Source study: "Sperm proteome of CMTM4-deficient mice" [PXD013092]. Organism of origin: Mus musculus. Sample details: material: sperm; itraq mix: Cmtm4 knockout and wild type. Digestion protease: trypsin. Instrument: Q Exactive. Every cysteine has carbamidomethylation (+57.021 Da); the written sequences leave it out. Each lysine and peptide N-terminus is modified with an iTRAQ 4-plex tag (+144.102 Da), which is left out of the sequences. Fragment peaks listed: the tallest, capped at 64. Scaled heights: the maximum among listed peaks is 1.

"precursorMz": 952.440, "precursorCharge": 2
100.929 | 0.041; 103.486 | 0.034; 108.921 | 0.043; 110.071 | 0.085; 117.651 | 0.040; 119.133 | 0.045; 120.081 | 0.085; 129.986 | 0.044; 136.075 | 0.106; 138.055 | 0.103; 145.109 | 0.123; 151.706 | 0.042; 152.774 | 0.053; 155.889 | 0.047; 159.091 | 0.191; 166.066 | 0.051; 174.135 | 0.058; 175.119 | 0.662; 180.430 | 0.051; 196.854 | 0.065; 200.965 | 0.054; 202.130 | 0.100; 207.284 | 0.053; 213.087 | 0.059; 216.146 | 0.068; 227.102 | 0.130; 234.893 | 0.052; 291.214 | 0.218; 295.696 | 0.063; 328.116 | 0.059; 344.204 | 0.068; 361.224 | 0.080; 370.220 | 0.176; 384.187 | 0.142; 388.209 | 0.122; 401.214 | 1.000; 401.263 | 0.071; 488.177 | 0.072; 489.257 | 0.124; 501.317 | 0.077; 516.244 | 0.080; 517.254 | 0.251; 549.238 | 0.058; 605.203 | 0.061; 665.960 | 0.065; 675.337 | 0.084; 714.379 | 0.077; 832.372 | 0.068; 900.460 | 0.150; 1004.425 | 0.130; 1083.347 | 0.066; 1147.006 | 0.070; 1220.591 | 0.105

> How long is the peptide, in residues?
It has 14 residues.

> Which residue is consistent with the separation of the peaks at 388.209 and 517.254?
The match is glutamate (E): gap 129.045, residue mass 129.043.

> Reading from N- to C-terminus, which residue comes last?
Arginine, written R.

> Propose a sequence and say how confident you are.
{"GWEWEGDWVVDPER": "99%"}

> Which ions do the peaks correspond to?
| m/z | ion |
|---|---|
| 145.109 | intact tag |
| 159.091 | immonium W |
| 174.135 | a1 |
| 175.119 | y1 |
| 202.130 | b1 |
| 213.087 | internal DP |
| 227.102 | internal PE |
| 384.187 | y3-NH3 |
| 388.209 | b2 |
| 401.214 | y3 |
| 488.177 | internal WEGD |
| 489.257 | a3 |
| 516.244 | y4 |
| 517.254 | b3 |
| 714.379 | y6 |
| 832.372 | b5 |
| 900.460 | y7 |
| 1004.425 | b7 |

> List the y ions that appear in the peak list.
y1, y3, y4, y6 and y7.

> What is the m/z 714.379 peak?
m/z 714.379, ion y6, the last 6 residues (VVDPER), charge 1+.

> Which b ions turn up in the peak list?
b1, b2, b3, b5 and b7.

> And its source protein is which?
Myoferlin (Myof, Q69ZN7), residues 891 to 904.